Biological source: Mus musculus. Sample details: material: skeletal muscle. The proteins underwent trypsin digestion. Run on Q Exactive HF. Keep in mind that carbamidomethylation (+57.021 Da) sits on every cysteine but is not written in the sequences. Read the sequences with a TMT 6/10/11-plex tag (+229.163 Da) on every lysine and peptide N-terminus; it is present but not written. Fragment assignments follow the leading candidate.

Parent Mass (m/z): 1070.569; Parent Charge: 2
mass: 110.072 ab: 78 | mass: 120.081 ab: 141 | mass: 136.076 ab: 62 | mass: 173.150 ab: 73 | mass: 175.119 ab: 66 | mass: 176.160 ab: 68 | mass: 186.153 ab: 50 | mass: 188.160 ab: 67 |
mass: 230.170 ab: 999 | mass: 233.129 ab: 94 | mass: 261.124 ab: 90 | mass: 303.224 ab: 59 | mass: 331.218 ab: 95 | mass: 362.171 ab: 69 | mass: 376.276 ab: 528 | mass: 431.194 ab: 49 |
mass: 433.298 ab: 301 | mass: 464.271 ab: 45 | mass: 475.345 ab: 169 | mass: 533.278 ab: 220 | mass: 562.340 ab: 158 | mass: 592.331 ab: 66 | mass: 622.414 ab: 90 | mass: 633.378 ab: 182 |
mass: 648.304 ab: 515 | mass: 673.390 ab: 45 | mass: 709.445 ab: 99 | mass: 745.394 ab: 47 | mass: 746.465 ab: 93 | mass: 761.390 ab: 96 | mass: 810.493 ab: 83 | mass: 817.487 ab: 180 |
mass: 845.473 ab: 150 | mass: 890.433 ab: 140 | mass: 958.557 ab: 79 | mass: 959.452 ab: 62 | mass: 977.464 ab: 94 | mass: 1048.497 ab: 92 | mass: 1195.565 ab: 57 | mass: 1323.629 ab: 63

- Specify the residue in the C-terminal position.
  Lysine (K)

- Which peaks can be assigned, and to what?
  376.276 y1+ +K
433.298 y2+ +G
562.340 y3+ +E
633.378 y4+ +A
746.465 y5+ +L
331.218 b1+ +T
533.278 b3+ +SD
648.304 b4+ +D
761.390 b5+ +I
890.433 b6+ +E
977.464 b7+ +S
1048.497 b8+ +A
1195.565 b9+ +F
1323.629 b10+ +Q
959.452 b7-H2O+
303.224 a1+
120.081 immonium F
230.170 tag ion

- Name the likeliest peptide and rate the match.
  TSDDIESAFQALAEGK
Reliability: secure

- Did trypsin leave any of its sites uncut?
  No missed sites.